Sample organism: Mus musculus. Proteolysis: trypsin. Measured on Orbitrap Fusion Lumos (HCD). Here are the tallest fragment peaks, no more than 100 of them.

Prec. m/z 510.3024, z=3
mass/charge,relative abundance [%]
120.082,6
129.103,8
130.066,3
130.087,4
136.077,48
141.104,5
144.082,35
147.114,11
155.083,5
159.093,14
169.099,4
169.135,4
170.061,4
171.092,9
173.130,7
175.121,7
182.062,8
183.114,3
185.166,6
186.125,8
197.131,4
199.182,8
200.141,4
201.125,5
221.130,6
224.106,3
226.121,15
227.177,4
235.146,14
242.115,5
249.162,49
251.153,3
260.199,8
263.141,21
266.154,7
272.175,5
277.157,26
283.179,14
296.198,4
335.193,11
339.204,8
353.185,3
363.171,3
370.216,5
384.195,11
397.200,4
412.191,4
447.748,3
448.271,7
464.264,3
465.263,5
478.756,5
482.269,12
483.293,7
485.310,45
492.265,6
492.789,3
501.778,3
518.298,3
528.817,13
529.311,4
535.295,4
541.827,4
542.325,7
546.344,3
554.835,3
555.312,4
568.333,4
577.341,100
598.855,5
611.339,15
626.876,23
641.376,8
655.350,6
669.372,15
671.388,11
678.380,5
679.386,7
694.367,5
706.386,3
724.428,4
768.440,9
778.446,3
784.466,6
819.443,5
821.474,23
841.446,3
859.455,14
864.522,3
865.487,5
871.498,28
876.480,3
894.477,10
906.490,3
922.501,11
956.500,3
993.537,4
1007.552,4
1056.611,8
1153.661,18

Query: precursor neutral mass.
A neutral mass of 1527.885 Da follows from (m/z − 1.00728) × 3.

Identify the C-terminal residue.
Lysine, written K.

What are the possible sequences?
LYVPK[Carbamidomethyl]SLWPQIK
Reliability: fairly high

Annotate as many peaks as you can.
577.341 y9 2+, 249.162 a2, 136.077 imm Y, 485.310 y4, 871.498 y7, 277.157 b2, 626.876 y10 2+, 263.141 internal YV, 1153.661 y9, 669.372 internal PK[Carbamidomethyl]SLW, 226.121 internal PQ, 159.093 imm W, 283.179 internal PK[Carbamidomethyl], 235.146 internal YV-CO, 528.817 y8 2+, 147.114 y1, 671.388 y5, 260.199 y2, 641.376 b5-NH3, 1056.611 y8, 129.103 y1-H2O, 339.204 internal PQI, 173.130 internal SL-CO, 483.293 internal PK[Carbamidomethyl]SL, 784.466 y6, 201.125 internal SL, 568.333 y9-H2O 2+, 130.087 y1-NH3, 197.131 internal VP, 169.135 internal VP-CO, 183.114 internal SL-H2O